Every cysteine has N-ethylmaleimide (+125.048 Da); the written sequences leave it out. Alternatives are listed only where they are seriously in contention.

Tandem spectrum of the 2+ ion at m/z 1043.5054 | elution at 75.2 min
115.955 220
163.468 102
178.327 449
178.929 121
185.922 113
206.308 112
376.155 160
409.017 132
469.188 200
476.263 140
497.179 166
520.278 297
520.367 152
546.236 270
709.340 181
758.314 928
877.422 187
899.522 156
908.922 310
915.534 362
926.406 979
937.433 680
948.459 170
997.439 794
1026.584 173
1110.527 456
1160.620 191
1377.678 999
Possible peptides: {"LVGPNCPGIIAPAPN[+0.9840]GGGCK": "90%"}
Modified residues: deamidation on N15 | Precursor mass error: -2.9 ppm | Intensity explained: 65% | Backbone bonds with an ion: 8 of 19 | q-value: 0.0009 | Neutral mass: 2084.996 Da | Order not fixed by the main ion series: L1-V2, P4-C6, P7-I9, P12-A13, P14-N15, G16-K20
Annotated peaks: y(5) 546.236, y(7) 758.314, y(9) 926.406, y(10) 997.439, y(11) 1110.527, y(14) 1377.678, y(17)++ 908.922, y(18)++ 937.433, b(6) 709.340, b(11) 1160.620, internal-GPNC 497.179

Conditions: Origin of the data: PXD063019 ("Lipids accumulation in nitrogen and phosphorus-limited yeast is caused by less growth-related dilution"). The study covers Yarrowia lipolytica and Rhodotorula toruloides. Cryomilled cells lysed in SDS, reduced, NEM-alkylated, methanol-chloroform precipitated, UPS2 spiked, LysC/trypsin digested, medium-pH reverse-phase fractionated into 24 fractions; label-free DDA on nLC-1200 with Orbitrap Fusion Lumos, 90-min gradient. Sample conditions: strain: IFO0880; material: cells; method: label-free data-dependent acquisition, Orbitrap Fusion Lumos. Digested with trypsin. Ion dissociation was performed by HCD.